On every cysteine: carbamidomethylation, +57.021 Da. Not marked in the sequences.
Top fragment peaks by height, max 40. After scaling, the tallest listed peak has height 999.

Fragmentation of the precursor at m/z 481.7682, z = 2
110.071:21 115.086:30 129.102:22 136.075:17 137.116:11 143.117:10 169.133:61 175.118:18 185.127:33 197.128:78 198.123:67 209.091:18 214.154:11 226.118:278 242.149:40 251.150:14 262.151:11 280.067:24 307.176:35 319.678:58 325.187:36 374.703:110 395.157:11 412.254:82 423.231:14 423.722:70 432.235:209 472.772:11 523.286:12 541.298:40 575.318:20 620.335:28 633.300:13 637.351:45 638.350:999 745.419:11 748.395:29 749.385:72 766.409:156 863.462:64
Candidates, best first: {"VPQPEGLGR(+10.01)": "very strong, 99%"}
Molecular formula: C35[13C]6H69N9[15N]4O13; Monoisotopic mass: 961.5220 Da; Intensity explained: 89%; Bond coverage: 7 of 8; Neutral mass: 961.522 Da; Order not shown by the fragments: G6-L7
Peaks accounted for: y1 at 185.127, y2 at 242.149, y4 at 412.254, y5 at 541.298, y6 at 638.350, y6++ at 319.678, y7 at 766.409, y8 at 863.462, y8++ at 432.235, b2 at 197.128, b3 at 325.187, y5-H2O at 523.286, y6-H2O at 620.335, y7-H2O at 748.395, y7-NH3 at 749.385, y7-H2O++ at 374.703, y8-H2O++ at 423.231, y8-NH3++ at 423.722, b3-H2O at 307.176, a2 at 169.133, int. PQ-CO at 198.123, int. PQ at 226.118

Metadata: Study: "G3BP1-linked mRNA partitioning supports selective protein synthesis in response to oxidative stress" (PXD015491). Sampled organism(s): Homo sapiens. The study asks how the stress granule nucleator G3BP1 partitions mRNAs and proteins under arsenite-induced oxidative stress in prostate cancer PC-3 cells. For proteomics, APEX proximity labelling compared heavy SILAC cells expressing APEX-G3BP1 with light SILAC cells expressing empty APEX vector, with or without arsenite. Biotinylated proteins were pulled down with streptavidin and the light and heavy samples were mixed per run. Conditions of this sample: strain: PC-3; material: cells; extract: streptavidin pull-down of APEX-biotinylated proteins; silac mix: light empty-vector APEX control and heavy APEX-G3BP1. The proteins were cleaved with trypsin. Peptides were fragmented with HCD and the spectra were recorded on Orbitrap Fusion Lumos.